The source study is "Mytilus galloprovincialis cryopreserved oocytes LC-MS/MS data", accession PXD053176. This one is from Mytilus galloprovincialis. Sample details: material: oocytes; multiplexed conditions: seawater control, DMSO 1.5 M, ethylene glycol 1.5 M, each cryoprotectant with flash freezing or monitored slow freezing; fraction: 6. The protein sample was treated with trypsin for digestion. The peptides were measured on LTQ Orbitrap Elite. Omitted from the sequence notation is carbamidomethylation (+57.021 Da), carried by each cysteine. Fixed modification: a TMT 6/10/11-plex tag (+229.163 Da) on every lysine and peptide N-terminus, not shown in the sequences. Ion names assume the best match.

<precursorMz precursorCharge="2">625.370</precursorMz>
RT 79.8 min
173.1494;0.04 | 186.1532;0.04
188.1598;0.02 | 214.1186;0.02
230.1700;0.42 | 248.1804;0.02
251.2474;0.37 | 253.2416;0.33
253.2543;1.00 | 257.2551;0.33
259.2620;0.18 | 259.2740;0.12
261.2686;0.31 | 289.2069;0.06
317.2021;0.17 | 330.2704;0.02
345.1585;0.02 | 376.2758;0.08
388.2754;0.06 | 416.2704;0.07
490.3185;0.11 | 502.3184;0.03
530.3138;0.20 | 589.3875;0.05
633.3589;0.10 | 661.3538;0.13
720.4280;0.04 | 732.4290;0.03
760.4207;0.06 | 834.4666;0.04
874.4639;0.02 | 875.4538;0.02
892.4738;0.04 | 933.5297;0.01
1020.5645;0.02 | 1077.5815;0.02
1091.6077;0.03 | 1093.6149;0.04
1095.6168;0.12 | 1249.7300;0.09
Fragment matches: 376.28 is y_1 +K; 490.32 is y_2 +N; 589.39 is y_3 +V; 720.43 is y_4 +M; 834.47 is y_5 +N; 933.53 is y_6 +V; 317.20 is b_1 +S; 416.27 is b_2 +V; 530.31 is b_3 +N; 661.35 is b_4 +M; 760.42 is b_5 +V; 874.46 is b_6 +N; 289.21 is a_1; 388.28 is a_2; 502.32 is a_3; 633.36 is a_4; 732.43 is a_5; 1249.73 is precursor; 345.16 is int. VNM; 230.17 is cleaved tag
Top candidate: SVNMVNK, probability 99%
Molecular formula: C48[13C]8H98N12[15N]2O15S
Calculated mass: 1248.7266 Da
Explained intensity: 37%
Bond coverage: 6 of 6
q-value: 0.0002
Measured neutral mass: 1248.725 Da
Order not shown by the fragments: none